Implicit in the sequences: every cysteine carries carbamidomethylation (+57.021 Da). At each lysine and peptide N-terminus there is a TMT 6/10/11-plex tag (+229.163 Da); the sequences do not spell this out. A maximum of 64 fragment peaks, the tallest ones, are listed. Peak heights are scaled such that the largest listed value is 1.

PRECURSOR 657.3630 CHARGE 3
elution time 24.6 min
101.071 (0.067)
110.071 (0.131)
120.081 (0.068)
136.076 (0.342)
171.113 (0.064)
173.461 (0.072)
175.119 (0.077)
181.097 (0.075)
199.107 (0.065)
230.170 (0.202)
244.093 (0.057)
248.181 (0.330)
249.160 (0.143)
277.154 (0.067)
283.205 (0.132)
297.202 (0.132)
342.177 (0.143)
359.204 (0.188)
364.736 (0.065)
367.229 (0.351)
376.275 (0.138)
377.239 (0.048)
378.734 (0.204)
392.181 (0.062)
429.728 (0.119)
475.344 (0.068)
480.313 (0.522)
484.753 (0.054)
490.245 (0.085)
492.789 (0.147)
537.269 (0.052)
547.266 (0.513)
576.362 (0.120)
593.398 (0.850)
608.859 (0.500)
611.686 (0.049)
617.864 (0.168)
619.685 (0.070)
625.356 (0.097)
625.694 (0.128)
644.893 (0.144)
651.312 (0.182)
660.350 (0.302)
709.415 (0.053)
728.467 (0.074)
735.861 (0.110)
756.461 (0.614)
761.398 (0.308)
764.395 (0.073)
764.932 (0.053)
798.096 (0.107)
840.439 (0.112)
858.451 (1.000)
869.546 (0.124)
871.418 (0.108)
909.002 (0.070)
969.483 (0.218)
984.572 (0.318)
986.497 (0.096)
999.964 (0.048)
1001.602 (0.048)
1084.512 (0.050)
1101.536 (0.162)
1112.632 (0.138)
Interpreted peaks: 175.119 y1 | 359.204 y3 | 490.245 y4 | 547.266 y5 | 660.350 y6 | 761.398 y7 | 858.451 y8 | 429.728 y8^2 | 1101.536 y10 | 367.229 b1 | 480.313 b2 | 593.398 b3 | 297.202 b3^2 | 756.461 b4 | 378.734 b4^2 | 869.546 b5 | 984.572 b6 | 492.789 b6^2 | 1112.632 b7 | 342.177 y3-NH3 | 840.439 y8-H2O | 969.483 y9-NH3 | 484.753 y9-H2O^2 | 1084.512 y10-NH3 | 728.467 a4 | 171.113 int. LG | 181.097 int. PT-H2O | 199.107 int. PT | 244.093 int. DQ | 249.160 int. IY-CO | 277.154 int. IY | 392.181 int. YID | 101.071 imm. Q | 110.071 imm. H | 136.076 imm. Y | 230.170 tag ion
Proposed sequence: HIIYIDQPTLGMPSR
Reliability: 99%
Mods: only the fixed ones
Elemental formula: C86[13C]4H145N22[15N]O24S
Cleavages seen: 13 of 14
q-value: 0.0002
Species: Homo sapiens
Observed mass: 1969.067 Da
Order taken from the database: P13-S14

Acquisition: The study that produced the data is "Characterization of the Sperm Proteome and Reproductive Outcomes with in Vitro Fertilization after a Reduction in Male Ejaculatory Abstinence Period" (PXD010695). The sample analysed here came from Homo sapiens. Conditions of this sample: material: sperm from semen; clinical group: normal. Digestion enzyme: trypsin. The measurements used Orbitrap Fusion as the mass spectrometer and HCD for fragmentation.